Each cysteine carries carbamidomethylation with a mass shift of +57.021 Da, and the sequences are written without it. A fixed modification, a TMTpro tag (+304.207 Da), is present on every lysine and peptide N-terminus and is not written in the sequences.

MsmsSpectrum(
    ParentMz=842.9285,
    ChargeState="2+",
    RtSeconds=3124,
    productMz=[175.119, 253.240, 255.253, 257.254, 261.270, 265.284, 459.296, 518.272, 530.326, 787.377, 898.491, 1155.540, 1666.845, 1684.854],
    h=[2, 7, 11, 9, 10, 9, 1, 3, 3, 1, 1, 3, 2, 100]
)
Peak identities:
mz,ion
175.119,y1
518.272,y6
787.377,y9
1155.540,y13
459.296,b2
530.326,b3
898.491,b7
1684.854,precursor
Leading candidate: PGAPEAAPGDGAGASR (prob. 0.90)
Calculated monoisotopic mass: 1683.8501 Da | Precursor mass error: -4.5 ppm | Matched intensity: 71% | Bond coverage: 5 of 15 | Taxon: Cricetulus griseus | Observed mass: 1683.842 Da | Order taken from the database: P1-G2, P4-A7, P8-D10, G11-S15

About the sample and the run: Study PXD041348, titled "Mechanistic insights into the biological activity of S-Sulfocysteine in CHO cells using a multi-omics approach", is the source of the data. The sample material stems from Cricetulus griseus. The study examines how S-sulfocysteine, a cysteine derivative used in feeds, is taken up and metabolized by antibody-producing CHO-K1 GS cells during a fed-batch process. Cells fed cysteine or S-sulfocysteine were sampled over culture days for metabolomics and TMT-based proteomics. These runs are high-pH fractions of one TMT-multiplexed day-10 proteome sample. The sample: run type: fraction series; strain: CHO-K1 GS; material: cells; extract: tryptic peptides, high pH reversed-phase fraction; fraction: fraction 1. Proteins were subjected to digestion with trypsin. The spectra were recorded on timsTOF Pro.